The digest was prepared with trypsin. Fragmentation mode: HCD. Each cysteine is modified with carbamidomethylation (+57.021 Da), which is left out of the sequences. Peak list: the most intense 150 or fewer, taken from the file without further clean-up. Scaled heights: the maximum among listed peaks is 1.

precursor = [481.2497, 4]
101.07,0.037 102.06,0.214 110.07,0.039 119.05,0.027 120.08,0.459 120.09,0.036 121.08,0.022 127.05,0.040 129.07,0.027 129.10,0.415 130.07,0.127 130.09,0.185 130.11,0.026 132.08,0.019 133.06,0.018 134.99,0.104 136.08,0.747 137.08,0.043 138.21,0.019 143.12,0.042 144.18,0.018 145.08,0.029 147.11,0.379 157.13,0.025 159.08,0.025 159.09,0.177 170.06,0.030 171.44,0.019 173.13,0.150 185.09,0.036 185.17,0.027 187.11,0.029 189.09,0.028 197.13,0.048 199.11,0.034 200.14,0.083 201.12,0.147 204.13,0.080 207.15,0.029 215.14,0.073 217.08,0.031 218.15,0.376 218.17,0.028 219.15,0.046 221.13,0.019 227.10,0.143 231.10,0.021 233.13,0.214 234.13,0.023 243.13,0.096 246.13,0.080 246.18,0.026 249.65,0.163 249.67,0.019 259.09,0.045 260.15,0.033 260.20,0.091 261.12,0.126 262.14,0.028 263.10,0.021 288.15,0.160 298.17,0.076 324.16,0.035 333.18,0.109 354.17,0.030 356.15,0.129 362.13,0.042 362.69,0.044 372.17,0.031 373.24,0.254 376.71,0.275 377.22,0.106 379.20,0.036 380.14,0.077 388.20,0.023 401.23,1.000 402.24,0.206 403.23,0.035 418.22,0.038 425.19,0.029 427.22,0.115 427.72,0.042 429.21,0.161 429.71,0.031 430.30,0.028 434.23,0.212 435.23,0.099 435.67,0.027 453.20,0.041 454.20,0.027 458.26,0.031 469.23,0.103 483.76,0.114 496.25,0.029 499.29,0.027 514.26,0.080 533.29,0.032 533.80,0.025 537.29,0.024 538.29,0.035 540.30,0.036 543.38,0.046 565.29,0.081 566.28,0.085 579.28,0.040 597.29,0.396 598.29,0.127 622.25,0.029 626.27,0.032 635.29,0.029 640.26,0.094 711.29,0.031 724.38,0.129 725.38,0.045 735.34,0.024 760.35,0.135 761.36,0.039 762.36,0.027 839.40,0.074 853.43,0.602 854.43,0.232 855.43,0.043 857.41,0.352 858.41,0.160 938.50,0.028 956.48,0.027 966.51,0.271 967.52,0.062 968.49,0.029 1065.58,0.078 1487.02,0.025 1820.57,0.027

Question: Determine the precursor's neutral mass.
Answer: Mass (neutral) 1920.970 Da, computed as (m/z − 1.00728) × 4.

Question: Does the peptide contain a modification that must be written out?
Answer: Nope.

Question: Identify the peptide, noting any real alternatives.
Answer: RMLPPEELVPYYTDAK (prob. 0.99)

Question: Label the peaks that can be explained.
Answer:
  401.23 b3
  136.08 Imm-Y
  853.43 b7
  129.10 y1-H2O
  597.29 y5
  147.11 y1
  218.15 y2
  857.41 y7
  966.51 b8
  373.24 a3
  854.43 b7 13C
  102.06 Imm-E
  233.13 internal PY-CO
  434.23 y4
  402.24 b3 13C
  130.09 y1-NH3
  249.65 b4 2+
  429.21 y7 2+
  288.15 b2
  858.41 y7 13C
  201.12 b3 2+
  227.10 internal PE
  760.35 y6
  356.15 internal PEE
  724.38 b6
  598.29 y5 13C
  261.12 internal PY
  427.22 b7 2+
  483.76 b8 2+
  333.18 y3
  469.23 internal PEEL
  435.23 y4 13C
  243.13 internal EL
  640.26 internal PYYTD
  566.28 internal PPEEL
  200.14 y2-H2O
  1065.58 b9
  380.14 internal YTD
  298.17 b5 2+
  839.40 y7-H2O
  215.14 internal EL-CO
  967.52 b8 13C
  197.13 internal VP
  219.15 y2 13C
  725.38 b6 13C
  259.09 internal EE
  362.69 b6 2+
  137.08 Imm-Y 13C
  855.43 b7 13C2
  362.13 internal YTD-H2O
  427.72 b7 2+ 13C
  453.20 internal PPEE
  579.28 y5-H2O
  324.16 internal PPE
  199.11 internal PE-CO
  260.15 a2
  533.29 b9 2+
  217.08 internal TD
  372.17 y6-NH3 2+
  189.09 internal TD-CO
  956.48 y8
  130.11 y1-H2O 13C
  234.13 internal PY-CO 13C
  231.10 internal EE-CO

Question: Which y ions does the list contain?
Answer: y1, y2, y3, y4, y5, y6, y7 and y8.

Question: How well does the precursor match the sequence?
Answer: A theoretical m/z of 481.2487 puts the error at +2.2 ppm.

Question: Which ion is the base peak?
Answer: The annotation at m/z 401.23 is b3, which stands for the first 3 residues (RML), charge 1+.